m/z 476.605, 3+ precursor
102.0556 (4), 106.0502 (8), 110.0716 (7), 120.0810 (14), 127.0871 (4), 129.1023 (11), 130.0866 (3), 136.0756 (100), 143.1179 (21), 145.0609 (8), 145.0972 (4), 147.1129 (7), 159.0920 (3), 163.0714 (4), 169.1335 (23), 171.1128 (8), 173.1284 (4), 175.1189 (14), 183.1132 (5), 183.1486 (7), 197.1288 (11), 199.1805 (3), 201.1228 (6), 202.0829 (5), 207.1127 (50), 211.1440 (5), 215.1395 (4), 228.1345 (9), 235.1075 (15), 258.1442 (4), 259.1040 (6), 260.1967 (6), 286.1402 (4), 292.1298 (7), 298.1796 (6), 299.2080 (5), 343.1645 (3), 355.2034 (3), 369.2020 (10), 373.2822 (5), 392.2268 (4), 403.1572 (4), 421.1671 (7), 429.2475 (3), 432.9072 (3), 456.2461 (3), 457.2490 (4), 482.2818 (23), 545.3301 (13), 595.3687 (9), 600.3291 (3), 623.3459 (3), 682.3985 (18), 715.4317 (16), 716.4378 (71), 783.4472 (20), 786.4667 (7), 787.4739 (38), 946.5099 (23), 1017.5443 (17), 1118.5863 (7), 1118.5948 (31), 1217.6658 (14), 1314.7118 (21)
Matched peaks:
mz,ion
175.12,y1 +R
369.20,y2 +H(cam)
482.28,y3 +L
595.37,y4 +I
682.40,y5 +S
783.45,y6 +T
392.23,y6^2
1017.54,y8 +AY
1118.59,y9 +T
1217.67,y10 +V
1314.71,y11 +P
211.14,b2 +LP
946.51,b9
600.33,y10-H2O^2
183.15,a2
169.13,internal-PV-CO
173.13,internal-VT-CO
183.11,internal-VT-H2O
197.13,internal-PV
201.12,internal-VT
207.11,internal-AY-CO
235.11,internal-AY
110.07,imm. H
136.08,imm. Y
Candidate: LPVTAYTSILH(cam)R (prob. 90%)
Formula: C65H106N18O18; From protein: Succinate dehydrogenase cytochrome b556 subunit (sdhC, A0A0A8RQD1); Location: 20-31; Observed mass: 1426.793 Da

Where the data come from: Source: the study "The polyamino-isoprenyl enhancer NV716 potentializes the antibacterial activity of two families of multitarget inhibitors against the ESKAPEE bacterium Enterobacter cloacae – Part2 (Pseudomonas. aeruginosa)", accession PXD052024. Material from Pseudomonas aeruginosa BWHPSA046 was analysed. Conditions of this sample: strain: PAO1; material: total cell lysate; extract: streptavidin enrichment of desthiobiotin-clicked proteins. Proteins were digested with trypsin. The mass spectrometer used for acquisition was Q Exactive Plus. These are deconvoluted peaks, so an ion of higher charge, the precursor included, can appear at its 1+ m/z.